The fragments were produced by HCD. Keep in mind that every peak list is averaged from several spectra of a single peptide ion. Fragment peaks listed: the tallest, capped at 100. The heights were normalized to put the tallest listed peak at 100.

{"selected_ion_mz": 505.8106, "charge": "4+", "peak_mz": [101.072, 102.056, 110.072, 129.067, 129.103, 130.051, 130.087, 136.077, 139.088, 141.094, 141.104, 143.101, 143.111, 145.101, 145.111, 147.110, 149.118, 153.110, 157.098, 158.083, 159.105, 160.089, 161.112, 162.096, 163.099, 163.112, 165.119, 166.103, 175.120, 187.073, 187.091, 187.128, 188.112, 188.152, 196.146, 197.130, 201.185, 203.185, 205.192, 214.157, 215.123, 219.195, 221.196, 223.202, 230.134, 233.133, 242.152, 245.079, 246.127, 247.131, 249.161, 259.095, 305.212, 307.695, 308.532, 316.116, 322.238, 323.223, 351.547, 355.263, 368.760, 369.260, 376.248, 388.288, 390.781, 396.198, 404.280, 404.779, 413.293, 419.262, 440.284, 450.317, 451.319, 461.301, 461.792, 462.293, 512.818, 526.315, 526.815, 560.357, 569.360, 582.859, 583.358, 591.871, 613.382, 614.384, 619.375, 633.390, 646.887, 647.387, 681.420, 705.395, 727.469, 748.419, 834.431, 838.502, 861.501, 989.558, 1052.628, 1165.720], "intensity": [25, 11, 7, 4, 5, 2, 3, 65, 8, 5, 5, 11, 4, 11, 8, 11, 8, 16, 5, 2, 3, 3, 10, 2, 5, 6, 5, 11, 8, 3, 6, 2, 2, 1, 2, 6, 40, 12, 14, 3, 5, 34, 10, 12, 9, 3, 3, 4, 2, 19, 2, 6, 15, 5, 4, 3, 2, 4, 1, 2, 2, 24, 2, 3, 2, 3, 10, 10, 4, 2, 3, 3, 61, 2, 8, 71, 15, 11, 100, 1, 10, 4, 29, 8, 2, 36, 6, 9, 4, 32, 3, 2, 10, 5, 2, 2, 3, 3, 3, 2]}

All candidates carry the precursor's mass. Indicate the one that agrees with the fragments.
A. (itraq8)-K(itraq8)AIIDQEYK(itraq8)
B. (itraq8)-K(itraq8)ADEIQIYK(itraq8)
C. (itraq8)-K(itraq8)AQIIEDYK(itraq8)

B, peptide (itraq8)-K(itraq8)ADEIQIYK(itraq8). Matched b and y ions by option: 5 for A, 11 for B and 5 for C.

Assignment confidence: 0.99
Fragment matches:
| m/z | ion |
|---|---|
| 101.072 | imm(Q) |
| 102.056 | imm(E) |
| 136.077 | imm(Y) |
| 187.073 | internal-AD |
| 214.157 | internal-IQ-CO |
| 242.152 | internal-IQ |
| 245.079 | internal-DE |
| 305.212 | intact tag |
| 307.695 | y2++ |
| 316.116 | internal-ADE |
| 369.260 | b1++ |
| 404.779 | b2++ |
| 451.319 | y1 |
| 462.293 | b3++ |
| 526.815 | b4++ |
| 583.358 | b5++ |
| 614.384 | y2 |
| 647.387 | b6++ |
| 727.469 | y3 |
| 838.502 | y4-NH3 |
| 1052.628 | b4 |